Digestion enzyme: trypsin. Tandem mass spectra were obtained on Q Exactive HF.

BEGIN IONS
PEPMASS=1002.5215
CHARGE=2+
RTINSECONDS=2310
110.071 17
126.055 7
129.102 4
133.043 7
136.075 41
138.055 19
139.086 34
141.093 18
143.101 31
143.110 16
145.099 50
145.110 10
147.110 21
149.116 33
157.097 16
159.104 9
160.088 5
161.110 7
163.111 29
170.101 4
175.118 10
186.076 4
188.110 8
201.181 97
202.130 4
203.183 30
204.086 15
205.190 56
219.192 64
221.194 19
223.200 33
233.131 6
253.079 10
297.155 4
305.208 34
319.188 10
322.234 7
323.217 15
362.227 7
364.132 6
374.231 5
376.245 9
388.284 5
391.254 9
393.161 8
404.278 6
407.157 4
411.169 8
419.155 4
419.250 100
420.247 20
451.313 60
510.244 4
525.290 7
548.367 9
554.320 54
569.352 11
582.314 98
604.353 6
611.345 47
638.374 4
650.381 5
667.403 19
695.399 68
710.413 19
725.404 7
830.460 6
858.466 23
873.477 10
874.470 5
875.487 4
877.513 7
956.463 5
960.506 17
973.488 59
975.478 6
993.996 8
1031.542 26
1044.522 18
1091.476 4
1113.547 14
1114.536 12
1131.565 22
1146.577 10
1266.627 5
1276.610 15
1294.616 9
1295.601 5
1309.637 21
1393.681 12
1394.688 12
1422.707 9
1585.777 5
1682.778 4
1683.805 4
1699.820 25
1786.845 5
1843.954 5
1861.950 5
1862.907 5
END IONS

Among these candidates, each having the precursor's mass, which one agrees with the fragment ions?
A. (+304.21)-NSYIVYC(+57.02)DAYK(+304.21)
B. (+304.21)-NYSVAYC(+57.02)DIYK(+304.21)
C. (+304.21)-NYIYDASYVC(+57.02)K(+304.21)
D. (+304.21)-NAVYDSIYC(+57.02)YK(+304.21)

C, which is (+304.21)-NYIYDASYVC(+57.02)K(+304.21).

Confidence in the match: near certain
Interpreted peaks: y1 +K(+304.21) = 451.313 | y2 +C(+57.02) = 611.345 | y3 +V = 710.413 | y4 +Y = 873.477 | y5 +S = 960.506 | y6 +A = 1031.542 | y7 +D = 1146.577 | y8 +Y = 1309.637 | y9 +I = 1422.707 | y10 +Y = 1585.777 | b1 +(+304.21)-N = 419.250 | b2 +Y = 582.314 | b3 +I = 695.399 | b4 +Y = 858.466 | b5 +D = 973.488 | b6 +A = 1044.522 | b7 +S = 1131.565 | b8 +Y = 1294.616 | b9 +V = 1393.681 | b5-NH3 = 956.463 | b7-H2O = 1113.547 | b7-NH3 = 1114.536 | b8-H2O = 1276.610 | a1 = 391.254 | a2 = 554.320 | a3 = 667.403 | a8 = 1266.627 | p-NH3(2+) = 993.996 | immonium C(cam) = 133.043 | immonium Y = 136.075 | b9 iso1 = 1394.688